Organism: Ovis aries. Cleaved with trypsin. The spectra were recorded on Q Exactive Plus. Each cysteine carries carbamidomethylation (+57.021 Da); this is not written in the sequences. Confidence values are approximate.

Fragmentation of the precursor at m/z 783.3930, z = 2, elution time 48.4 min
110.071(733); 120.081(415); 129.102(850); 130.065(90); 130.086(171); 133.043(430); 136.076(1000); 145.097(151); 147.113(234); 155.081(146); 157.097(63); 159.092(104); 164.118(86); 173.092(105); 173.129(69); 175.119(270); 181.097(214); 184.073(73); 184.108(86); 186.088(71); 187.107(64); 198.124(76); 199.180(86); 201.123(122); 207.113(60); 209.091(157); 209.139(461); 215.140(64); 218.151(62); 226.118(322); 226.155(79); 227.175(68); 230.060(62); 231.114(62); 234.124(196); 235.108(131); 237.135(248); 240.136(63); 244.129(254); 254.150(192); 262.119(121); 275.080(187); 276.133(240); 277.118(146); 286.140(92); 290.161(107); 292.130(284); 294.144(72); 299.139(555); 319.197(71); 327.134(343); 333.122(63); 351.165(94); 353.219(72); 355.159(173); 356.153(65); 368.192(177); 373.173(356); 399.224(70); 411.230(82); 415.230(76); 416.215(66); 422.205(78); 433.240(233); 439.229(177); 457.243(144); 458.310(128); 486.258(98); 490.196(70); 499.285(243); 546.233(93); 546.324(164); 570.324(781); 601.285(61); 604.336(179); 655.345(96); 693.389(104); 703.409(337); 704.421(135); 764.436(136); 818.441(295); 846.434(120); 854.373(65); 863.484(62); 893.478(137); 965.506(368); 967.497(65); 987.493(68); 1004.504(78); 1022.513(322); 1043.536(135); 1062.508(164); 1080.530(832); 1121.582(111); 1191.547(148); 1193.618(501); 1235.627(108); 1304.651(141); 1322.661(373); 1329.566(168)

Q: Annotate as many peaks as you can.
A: y1 +R at 175.119 | y5 at 604.336 | y6 +V at 703.409 | y7 +D at 818.441 | y8 +F at 965.506 | y9 +D at 1080.530 | y10 +I at 1193.618 | y11 +E at 1322.661 | b2 +DK at 244.129 | b3 +E at 373.173 | b4 +I at 486.258 | b5 +D at 601.285 | b10 at 1191.547 | y9-H2O at 1062.508 | y11-H2O at 1304.651 | b2-H2O at 226.118 | b3-H2O at 355.159 | int. VTQS at 416.215 | imm F at 120.081

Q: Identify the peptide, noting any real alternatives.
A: DKEIDFDVTQSLR [high]
Looks chimeric with: TACNVEEAFINTAK (2+), giving y1 at 147.113 | b2 at 173.092 | y2 at 218.151 | y3 at 319.197 | b3 at 333.122 | y4 at 433.240 | b5 at 546.233 | y5 at 546.324 | y6 at 693.389 | y7 at 764.436 | y8 at 893.478 | y9 at 1022.513 | y10 at 1121.582 | y11 at 1235.627